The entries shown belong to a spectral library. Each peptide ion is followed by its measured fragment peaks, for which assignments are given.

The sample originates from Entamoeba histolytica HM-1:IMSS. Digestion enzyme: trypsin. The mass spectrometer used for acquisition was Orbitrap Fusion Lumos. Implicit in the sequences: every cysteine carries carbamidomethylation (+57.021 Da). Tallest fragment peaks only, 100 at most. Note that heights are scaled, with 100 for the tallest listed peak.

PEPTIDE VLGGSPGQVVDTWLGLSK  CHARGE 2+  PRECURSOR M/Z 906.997
155.081 7 int(PG)
159.091 8 W immonium
171.113 8 int(LG)
172.108 8
175.119 14
185.165 65 a2
187.144 5
200.139 5 int(QV-CO)
202.082 11 int(GGS)
212.103 9
213.160 33 b2
215.139 6
216.134 5 y2-H2O
227.175 7
228.134 14 int(QV)
234.145 28 y2
235.107 6
243.109 6
243.134 4
244.213 12
253.191 5
255.145 8
255.170 4
263.102 17
270.181 7 b3
283.140 58 int(PGQ)
285.156 5 int(GQV)
297.156 14
300.203 5
301.151 11
304.096 8
315.166 12 int(LGGS)
327.202 5 b4
345.104 5
345.225 8
347.229 8 y3
354.213 10
368.229 8
369.213 7
382.209 26 int(PGQV)
386.240 15 y4-H2O
390.184 6
396.224 12 b5-H2O
404.251 42 y4
409.219 6
414.234 8 b5
437.215 6
451.165 6
473.284 6
481.277 13 int(PGQVV)
517.334 22 y5
530.337 4
551.256 14
560.316 22
583.285 6
596.304 13 int(PGQVVD)
614.340 6 y11-H2O 2+
664.341 12
679.343 6 b8-NH3
691.869 15 y13-NH3 2+
696.371 6 b8
697.353 5
700.382 60 y13 2+
703.414 19 y6
743.897 6 y14 2+
746.394 46
779.367 23
804.461 31 y7
843.459 17
850.442 6
859.477 34
865.426 5
874.998 8
878.435 29
883.432 7
919.488 51 y8
923.521 7
987.518 9
991.517 12 b11-H2O
996.516 7
1006.546 32
1018.556 73 y9
1053.539 6
1117.624 51 y10
1120.557 5
1134.605 22
1166.621 6
1228.659 6 y11-NH3
1231.620 6
1235.617 5
1245.685 11 y11
1248.648 38
1302.704 28 y12
1361.730 7
1381.744 6 y13-H2O
1382.740 7 y13-NH3
1399.757 100 y13
1418.751 12
1486.786 6 y14
1600.832 25 y16
Conf.: very high, 99%

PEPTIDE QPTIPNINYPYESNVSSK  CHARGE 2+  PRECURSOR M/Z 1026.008
169.133 14
174.160 9
181.097 6
187.144 35
198.123 6 a2
199.181 38
201.123 11
202.082 16
208.108 15 b2-H2O
209.092 9 b2-NH3
212.103 29
215.139 6
216.098 10
226.119 18 b2
227.176 26
234.145 13 y2
244.129 7
244.213 16
246.181 10
261.156 38
282.144 6
292.129 9
300.203 6
303.131 7
309.155 18 b3-H2O
310.140 22 b3-NH3
321.177 23 y3
325.187 17 int(IPN)
327.166 15 b3
353.182 8
360.224 19
371.193 6
377.218 16
378.213 8
390.166 7 int(PYE)
393.250 17
394.249 18
395.229 30
400.146 8
401.129 6
404.229 11
405.208 8
418.157 14
422.203 7
422.239 35 b4-H2O
439.229 14 int(PNIN)
440.253 10 b4
473.308 10
513.229 9
531.240 12
534.289 7 y5
540.318 34
541.321 37
560.339 22
574.298 7
602.294 18 int(PNINY)
616.278 6
621.321 15 y6
626.312 8
631.377 12
644.324 12
655.345 17
656.348 21
690.311 9 int(PYESNV)
740.384 6
747.407 6 b7-NH3
750.363 9 y7
760.421 13
766.398 6
767.382 9
781.356 9
784.406 7
806.384 12 y14 2+
860.465 6 b8-H2O
875.447 22
880.423 6
991.457 6
992.465 7 y9-H2O
993.460 8 y9-NH3
1008.520 47
1009.507 11
1010.478 83 y9
1017.001 46 precursor-H2O 2+
1023.523 15 b9-H2O
1038.510 26
1149.542 11
1166.570 25
1173.542 23 y10
1277.599 9
1287.583 29 y11
1295.611 47
1400.675 13 y12
1408.699 16
1514.713 7 y13
1523.722 22
1594.738 13 y14-NH3
1611.764 100 y14
1624.764 12
1808.845 6
1825.856 16
Conf.: very high, 99%